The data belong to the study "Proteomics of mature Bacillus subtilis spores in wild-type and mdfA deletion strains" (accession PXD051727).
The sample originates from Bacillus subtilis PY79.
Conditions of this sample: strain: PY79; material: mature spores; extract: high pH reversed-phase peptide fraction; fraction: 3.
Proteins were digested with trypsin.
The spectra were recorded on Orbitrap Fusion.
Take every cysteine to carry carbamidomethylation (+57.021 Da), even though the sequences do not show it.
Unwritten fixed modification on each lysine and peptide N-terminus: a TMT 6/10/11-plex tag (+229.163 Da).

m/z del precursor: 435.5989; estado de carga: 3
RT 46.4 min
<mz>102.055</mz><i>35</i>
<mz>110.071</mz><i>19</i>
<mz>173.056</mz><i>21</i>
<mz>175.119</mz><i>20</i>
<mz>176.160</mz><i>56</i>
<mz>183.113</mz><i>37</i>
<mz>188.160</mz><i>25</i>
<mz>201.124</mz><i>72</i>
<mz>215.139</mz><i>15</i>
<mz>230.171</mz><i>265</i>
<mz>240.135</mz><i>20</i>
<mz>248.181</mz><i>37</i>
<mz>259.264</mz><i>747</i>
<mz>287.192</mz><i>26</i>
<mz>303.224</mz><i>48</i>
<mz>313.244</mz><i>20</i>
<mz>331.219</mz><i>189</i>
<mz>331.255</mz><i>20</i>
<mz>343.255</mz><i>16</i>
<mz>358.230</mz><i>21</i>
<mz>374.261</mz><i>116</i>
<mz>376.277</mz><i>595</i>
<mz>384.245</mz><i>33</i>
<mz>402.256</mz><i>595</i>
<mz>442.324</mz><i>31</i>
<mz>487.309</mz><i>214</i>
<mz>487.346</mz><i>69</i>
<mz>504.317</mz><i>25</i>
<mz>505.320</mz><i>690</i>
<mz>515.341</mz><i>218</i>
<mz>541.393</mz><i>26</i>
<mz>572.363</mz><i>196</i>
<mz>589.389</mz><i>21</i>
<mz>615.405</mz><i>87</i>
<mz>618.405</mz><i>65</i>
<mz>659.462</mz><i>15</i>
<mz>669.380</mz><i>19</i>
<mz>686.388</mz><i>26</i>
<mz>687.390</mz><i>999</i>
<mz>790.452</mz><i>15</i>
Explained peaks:
* 687.390 = b5
* 505.320 = y2
* 402.256 = b2
* 376.277 = y1
* 230.171 = whole tag
* 515.341 = b3
* 487.309 = y2-H2O
* 572.363 = b4
* 331.219 = b1
* 374.261 = a2
* 487.346 = a3
* 618.405 = y3
* 303.224 = a1
* 102.055 = immonium E
* 384.245 = b2-H2O
* 173.056 = internal-GD
* 669.380 = b5-H2O
* 790.452 = y5
Peptide candidates: {"TAIGDIEK": 0.99}
PTMs: only the fixed ones
Calculated mass: 1303.7753 Da
Intensity explained: 76%
Cleavages seen: 7 of 7
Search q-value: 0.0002
From protein: Ribosome-recycling factor (frr, P81101)
Residues: 73-80
Organism: Bacillus subtilis
Precursor neutral mass: 1303.775 Da